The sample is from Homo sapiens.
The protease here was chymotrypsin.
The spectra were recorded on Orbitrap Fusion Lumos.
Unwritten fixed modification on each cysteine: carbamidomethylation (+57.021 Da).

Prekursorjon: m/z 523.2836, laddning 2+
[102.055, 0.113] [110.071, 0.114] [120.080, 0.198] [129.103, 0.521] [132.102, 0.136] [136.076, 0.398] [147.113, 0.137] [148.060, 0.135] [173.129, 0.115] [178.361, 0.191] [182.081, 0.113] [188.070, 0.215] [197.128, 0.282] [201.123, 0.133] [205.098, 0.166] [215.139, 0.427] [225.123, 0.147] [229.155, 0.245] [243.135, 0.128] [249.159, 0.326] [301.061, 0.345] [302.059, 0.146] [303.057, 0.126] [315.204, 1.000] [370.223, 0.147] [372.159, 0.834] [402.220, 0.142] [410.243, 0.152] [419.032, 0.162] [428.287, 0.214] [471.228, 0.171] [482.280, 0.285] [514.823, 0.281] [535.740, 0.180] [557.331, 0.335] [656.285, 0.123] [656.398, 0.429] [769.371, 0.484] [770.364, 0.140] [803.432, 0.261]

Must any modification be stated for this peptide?
Yes, specifically oxidation on M3.

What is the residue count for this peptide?
Peptide length = 9 residues.

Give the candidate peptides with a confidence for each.
EIM[+15.9949]VEIPAK [very strong]

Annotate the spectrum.
102.055 [a1], 129.103 [y1-H2O], 147.113 [y1], 201.123 [y2-NH3], 215.139 [a2], 225.123 [b2-H2O], 243.135 [b2], 315.204 [y3], 370.223 [y7-CH4SO++], 372.159 [b3-H2O], 402.220 [y7++], 428.287 [y4], 471.228 [b4-H2O], 557.331 [y5], 656.398 [y6], 803.432 [y7]

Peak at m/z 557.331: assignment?
The peak at m/z 557.331 comes from y5, that is, the last 5 residues (EIPAK), charge 1+.